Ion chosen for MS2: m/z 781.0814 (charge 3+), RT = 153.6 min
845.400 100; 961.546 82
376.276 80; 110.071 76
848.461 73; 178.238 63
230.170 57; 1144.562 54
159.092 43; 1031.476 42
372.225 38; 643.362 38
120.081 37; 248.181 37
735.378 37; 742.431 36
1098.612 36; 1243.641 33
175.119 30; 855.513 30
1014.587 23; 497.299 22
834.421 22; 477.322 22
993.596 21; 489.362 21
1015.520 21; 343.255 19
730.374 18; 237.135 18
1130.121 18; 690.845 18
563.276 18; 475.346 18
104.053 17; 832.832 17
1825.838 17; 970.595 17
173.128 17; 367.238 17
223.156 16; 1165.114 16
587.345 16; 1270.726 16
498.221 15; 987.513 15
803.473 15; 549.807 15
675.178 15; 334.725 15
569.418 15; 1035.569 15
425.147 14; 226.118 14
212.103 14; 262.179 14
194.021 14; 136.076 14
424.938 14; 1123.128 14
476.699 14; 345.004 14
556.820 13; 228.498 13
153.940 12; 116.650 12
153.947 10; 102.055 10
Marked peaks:
- b5, 845.400
- y8, 961.546
- imm. H, 110.071
- y7, 848.461
- cleaved tag, 230.170
- b7, 1144.562
- imm. W, 159.092
- b6, 1031.476
- y6, 735.378
- y9, 1098.612
- b8, 1243.641
- y1, 175.119
- b4, 730.374
- b9²⁺, 690.845
- a3, 587.345
- y9²⁺, 549.807
- imm. Y, 136.076
Candidate: [TMT6plex]-QWADDWLVHLISPNVYR (confidence 99%)
Modifications: a TMT 6/10/11-plex tag on the N-terminus
Share of listed intensity explained: 41%
Bonds covered: 9 of 16
Protein: Prostaglandin E synthase 2 (PTGES2, A0ABI7YMH3)
Measured neutral mass: 2340.222 Da
Order taken from the database: Q1-D4, S12-Y16

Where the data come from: Source organism: Felis catus. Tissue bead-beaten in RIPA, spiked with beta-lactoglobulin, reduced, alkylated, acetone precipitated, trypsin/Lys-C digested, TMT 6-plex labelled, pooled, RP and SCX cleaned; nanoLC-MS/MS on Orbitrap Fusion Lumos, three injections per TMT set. Protein digestion was performed with trypsin. Instrument used: Orbitrap Fusion Lumos.